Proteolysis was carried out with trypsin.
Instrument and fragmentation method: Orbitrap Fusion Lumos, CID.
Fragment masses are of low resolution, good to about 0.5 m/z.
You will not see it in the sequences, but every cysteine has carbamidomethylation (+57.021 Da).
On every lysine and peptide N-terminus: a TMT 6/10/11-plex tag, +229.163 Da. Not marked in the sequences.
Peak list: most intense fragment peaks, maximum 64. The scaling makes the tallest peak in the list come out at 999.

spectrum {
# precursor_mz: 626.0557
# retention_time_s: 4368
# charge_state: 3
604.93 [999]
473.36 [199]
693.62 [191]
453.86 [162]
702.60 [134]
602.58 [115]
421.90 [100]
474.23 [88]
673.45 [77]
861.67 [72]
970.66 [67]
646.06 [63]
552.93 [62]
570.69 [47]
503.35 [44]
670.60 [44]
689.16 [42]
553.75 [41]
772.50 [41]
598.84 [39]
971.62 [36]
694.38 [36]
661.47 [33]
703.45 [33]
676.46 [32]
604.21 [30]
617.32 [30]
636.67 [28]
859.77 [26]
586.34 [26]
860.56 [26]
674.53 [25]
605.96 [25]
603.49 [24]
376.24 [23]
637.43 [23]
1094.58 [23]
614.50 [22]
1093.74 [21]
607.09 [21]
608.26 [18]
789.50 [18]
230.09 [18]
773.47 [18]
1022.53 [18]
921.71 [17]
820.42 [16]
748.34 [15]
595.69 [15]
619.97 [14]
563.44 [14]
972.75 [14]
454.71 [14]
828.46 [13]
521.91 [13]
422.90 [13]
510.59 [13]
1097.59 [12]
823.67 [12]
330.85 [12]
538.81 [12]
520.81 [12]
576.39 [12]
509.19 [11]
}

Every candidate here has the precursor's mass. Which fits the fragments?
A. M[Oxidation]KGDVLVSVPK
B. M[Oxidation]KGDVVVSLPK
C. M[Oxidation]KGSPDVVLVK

Choose B, M[Oxidation]KGDVVVSLPK.

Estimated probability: 0.99
Fragment assignments: [(376.24, "y1"), (473.36, "y2"), (586.34, "y3"), (673.45, "y4"), (772.50, "y5"), (970.66, "y7"), (453.86, "b4^2"), (503.35, "b5^2"), (552.93, "b6^2"), (602.58, "b7^2"), (646.06, "b8^2"), (702.60, "b9^2"), (693.62, "b9-H2O^2"), (674.53, "y4+i"), (773.47, "y5+i"), (971.62, "y7+i")]